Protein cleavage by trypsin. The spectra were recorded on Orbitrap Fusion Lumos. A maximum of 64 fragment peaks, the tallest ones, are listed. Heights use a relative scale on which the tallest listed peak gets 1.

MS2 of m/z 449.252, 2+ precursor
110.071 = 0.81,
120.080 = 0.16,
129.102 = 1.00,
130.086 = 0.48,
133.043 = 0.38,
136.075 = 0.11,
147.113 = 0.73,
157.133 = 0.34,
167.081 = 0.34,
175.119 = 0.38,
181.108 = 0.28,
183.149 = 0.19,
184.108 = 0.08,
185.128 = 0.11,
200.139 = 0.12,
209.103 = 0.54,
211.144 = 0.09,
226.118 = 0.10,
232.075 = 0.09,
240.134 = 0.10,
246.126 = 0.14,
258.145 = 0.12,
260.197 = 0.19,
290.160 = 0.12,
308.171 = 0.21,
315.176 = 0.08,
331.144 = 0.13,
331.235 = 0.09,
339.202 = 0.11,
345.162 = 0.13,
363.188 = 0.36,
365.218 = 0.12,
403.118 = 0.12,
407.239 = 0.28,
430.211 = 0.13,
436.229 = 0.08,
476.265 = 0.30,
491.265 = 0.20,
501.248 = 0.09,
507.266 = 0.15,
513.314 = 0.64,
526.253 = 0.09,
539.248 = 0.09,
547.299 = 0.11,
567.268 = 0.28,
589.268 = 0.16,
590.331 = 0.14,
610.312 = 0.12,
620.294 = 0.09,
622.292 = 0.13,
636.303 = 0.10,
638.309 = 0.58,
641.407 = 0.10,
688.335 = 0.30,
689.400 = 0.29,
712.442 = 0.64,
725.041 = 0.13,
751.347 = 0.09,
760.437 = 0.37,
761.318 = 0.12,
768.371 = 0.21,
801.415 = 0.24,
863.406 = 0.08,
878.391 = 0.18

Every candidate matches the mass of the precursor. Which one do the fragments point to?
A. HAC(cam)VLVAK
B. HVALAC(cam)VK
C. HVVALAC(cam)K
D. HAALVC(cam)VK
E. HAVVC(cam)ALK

Option: E; peptide: HAVVC(cam)ALK.

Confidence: firm
Fragment annotation: 147.113 y1, 260.197 y2, 331.235 y3, 491.265 y4, 590.331 y5, 689.400 y6, 760.437 y7, 209.103 b2, 308.171 b3, 407.239 b4, 567.268 b5, 638.309 b6, 129.102 y1-H2O, 130.086 y1-NH3, 290.160 b3-H2O, 620.294 b6-H2O, 181.108 a2, 610.312 a6, 331.144 int VC(cam)A, 430.211 int AVVC(cam), 110.071 imm(H), 133.043 imm(C(cam))